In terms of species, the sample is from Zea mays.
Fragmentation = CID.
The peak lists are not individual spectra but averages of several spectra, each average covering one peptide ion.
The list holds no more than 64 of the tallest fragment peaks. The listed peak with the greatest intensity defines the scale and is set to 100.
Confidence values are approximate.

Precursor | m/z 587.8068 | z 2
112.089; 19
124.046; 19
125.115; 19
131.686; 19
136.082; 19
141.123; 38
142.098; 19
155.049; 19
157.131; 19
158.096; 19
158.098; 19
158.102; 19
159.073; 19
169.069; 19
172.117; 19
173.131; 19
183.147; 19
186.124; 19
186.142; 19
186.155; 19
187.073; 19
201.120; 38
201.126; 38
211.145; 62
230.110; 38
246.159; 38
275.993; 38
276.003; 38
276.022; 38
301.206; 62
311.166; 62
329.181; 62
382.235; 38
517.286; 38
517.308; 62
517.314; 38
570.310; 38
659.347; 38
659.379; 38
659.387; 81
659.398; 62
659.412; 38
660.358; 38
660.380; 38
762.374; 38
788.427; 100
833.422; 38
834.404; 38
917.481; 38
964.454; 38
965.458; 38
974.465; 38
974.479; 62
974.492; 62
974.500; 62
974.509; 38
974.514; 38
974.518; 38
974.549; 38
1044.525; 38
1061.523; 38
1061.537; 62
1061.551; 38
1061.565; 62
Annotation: y2 = 246.159 | y5 = 517.308 | y7 = 659.387 | y8 = 788.427 | y9 = 917.481 | y10 = 974.492 | y11 = 1061.523 | b2 = 201.126 | y1-NH3 = 158.096 | y11-NH3 = 1044.525 | a2 = 173.131 | R-NH3 immonium = 112.089
Best hit: LSGEEAAGITAR
Confidence: near certain
Calculated mass: 1173.5990 Da | Explained intensity: 23%